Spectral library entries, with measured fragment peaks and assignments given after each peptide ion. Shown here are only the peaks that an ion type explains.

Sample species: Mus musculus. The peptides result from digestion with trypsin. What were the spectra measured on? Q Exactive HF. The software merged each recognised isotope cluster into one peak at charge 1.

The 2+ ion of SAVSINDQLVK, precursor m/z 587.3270
(916.507,0.211)(y8) (716.392,0.155)(y6) (471.221,0.087)(int(INDQ)) (327.165,0.237)(b4-H2O)
(258.144,0.262)(b3) (246.180,0.091)(y2) (240.133,0.161)(b3-H2O) (201.122,0.097)(int(SI))
(187.107,0.124)(int(VS)) (173.128,0.149)(int(SI-CO)) (171.113,0.173)(int(AV)) (159.076,0.398)(b2)
(147.112,0.187)(y1) (131.081,0.342)(a2) (129.102,0.195)(y1-H2O) (101.071,0.125)(imm(Q))
(87.055,0.081)(imm(N)) (86.096,1.000)(imm(L/I)) (84.081,0.139)(imm(K-NH3)) (84.044,0.128)(imm(Q-NH3))
Probability correct: 0.99

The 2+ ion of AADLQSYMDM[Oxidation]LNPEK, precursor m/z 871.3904
(1243.525,0.083)(y10) (1179.538,0.184)(y10-CH4SO) (1092.501,0.114)(y9-CH4SO) (993.443,0.106)(y8)
(929.441,0.125)(y8-CH4SO) (862.396,0.122)(y7) (798.394,0.067)(y7-CH4SO) (683.367,0.081)(y6-CH4SO)
(600.339,0.056)(y5) (487.252,0.150)(y4) (373.207,0.502)(y3) (371.194,0.127)(b4)
(343.197,0.180)(a4) (258.108,1.000)(b3) (242.150,0.095)(int(LQ)) (229.118,0.084)(int(DL))
(228.133,0.056)(int(LN)) (227.102,0.128)(int(PE)) (216.097,0.070)(int(QS)) (201.123,0.252)(int(DL-CO))
(200.139,0.060)(int(LN-CO)) (147.112,0.107)(y1) (143.081,0.208)(b2) (136.075,0.155)(imm(Y))
(129.102,0.072)(y1-H2O)
Probability correct: 0.95